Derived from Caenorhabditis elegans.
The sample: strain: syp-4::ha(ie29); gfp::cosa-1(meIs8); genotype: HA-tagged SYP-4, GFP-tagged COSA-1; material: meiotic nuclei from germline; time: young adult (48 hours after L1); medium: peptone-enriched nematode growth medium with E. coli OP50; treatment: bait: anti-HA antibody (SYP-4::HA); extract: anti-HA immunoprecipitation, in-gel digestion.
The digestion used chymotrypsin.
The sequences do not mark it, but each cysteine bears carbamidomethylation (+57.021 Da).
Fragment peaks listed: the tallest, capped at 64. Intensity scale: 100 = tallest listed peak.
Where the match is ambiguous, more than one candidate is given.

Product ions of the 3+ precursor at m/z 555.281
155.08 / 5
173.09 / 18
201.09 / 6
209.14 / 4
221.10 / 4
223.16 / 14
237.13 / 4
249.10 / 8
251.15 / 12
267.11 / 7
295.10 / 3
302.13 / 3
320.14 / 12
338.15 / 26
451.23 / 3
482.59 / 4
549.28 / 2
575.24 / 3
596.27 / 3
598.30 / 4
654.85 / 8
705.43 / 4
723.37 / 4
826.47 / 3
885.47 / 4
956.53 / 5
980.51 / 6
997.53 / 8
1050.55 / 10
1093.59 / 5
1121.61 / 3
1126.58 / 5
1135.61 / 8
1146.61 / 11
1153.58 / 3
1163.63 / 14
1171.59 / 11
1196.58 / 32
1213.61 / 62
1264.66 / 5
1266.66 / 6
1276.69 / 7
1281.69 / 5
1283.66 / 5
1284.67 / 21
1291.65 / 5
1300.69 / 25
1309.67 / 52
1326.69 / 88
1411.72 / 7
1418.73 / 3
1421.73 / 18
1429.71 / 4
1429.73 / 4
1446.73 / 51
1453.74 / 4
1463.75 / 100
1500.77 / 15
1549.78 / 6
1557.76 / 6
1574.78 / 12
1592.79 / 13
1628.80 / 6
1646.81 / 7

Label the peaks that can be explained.
a2 at 173.09; b2 at 201.09; internal HL-CO at 223.16; internal EH-H2O at 249.10; internal HL at 251.15; internal EH at 267.11; b3-H2O at 320.14; b3 at 338.15; b4 at 451.23; precursor-H2O^3 at 549.28; y9-H2O^2 at 598.30; y10-H2O^2 at 654.85; y11-H2O^2 at 723.37; y7-NH3 at 980.51; y7 at 997.53; y8 at 1126.58; y9-NH3 at 1196.58; y9 at 1213.61; y10-NH3 at 1309.67; y10 at 1326.69; y11-NH3 at 1446.73; y11 at 1463.75; y12-H2O at 1574.78; y12 at 1592.79

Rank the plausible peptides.
AEHLSEEARRRFY 99%

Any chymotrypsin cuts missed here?
2 missed: after L4 and F12.

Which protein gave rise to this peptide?
Large ribosomal subunit protein uL3 (rpl-3, P50880), residues 107 to 119.

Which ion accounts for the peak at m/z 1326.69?
m/z 1326.69 is due to y10, that is, the last 10 residues (LSEEARRRFY), charge 1+.

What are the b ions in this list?
b2, b3 and b4.